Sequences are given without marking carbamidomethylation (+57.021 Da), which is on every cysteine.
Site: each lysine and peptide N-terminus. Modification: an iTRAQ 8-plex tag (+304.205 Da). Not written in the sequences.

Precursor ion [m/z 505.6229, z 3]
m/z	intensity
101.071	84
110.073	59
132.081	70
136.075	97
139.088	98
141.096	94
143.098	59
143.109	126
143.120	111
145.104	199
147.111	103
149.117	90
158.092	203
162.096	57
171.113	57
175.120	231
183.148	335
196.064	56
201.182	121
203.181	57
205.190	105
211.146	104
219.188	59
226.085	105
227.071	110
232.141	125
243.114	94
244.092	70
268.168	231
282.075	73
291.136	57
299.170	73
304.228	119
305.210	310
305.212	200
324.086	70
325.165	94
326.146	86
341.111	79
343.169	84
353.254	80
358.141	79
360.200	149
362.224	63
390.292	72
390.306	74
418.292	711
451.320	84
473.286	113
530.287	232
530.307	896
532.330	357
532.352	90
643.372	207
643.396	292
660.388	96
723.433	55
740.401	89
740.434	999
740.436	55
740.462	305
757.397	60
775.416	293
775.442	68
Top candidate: INQDPLGIQGR
Confidence in the match: 99%
Mods: only the fixed ones
Molecular formula: C58[13C]7H111N20[15N]O20
Theoretical neutral mass: 1513.8519 Da
Precursor error: -3.3 ppm
Share of listed intensity explained: 44%
Protein match: Alpha-galactosidase (NAGA, A0ABI7ZHI5)
Taxon: Felis catus
Observed mass: 1513.847 Da
Stretches of unproven order: none
Peak labels: 175.120 -> y1, 232.141 -> y2, 360.200 -> y3, 473.286 -> y4, 530.307 -> y5, 643.396 -> y6, 740.436 -> y7, 418.292 -> b1, 532.330 -> b2, 660.388 -> b3, 775.416 -> b4, 158.092 -> y1-NH3, 343.169 -> y3-NH3, 643.372 -> b3-NH3, 390.306 -> a1, 268.168 -> internal PLG, 299.170 -> internal GIQ, 101.071 -> imm. Q, 305.212 -> intact tag

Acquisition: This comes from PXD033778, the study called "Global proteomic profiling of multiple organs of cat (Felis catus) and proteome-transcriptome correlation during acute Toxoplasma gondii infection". Biological source: Felis catus. Conditions of this sample: time: 7 days post-infection. The proteins underwent trypsin digestion. MS instrument: TripleTOF 5600.